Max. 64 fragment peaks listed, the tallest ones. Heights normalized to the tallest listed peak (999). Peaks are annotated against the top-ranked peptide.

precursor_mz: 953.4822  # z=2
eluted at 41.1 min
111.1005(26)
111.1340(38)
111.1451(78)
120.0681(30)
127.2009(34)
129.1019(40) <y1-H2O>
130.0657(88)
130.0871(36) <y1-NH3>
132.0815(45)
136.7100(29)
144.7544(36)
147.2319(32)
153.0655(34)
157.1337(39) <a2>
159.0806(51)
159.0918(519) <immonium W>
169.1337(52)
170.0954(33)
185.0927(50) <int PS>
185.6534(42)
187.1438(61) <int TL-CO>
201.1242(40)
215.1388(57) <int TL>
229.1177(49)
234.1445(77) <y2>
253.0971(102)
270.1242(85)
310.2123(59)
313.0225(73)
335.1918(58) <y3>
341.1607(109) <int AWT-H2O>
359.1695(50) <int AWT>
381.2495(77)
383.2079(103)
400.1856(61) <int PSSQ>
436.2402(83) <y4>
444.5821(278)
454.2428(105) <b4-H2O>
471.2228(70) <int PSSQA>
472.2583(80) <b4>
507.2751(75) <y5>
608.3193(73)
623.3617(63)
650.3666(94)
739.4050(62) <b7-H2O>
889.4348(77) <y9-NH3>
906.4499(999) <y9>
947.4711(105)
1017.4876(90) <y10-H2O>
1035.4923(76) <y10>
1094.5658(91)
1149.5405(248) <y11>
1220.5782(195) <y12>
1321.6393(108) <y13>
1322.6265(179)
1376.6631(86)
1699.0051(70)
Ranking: {"LAWTLTANQ[+0.9840]PSSQATTSK": "90%", "LAWTLTAN[+0.9840]QPSSQATTSK": "10%"}
Localization is not certain.
PTMs: deamidation on Q9
Molecular formula: C82H132N22O30
Theoretical neutral mass: 1904.9480 Da
Precursor error: +1.0 ppm
Intensity explained: 60%
From protein: Gamma-tubulin complex component 3 (TUBGCP3, Q96CW5)
Residues: 203-220
Protein's organism: Homo sapiens

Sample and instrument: Derived from Homo sapiens. Peptides were generated by digestion with trypsin. Fragmented using HCD.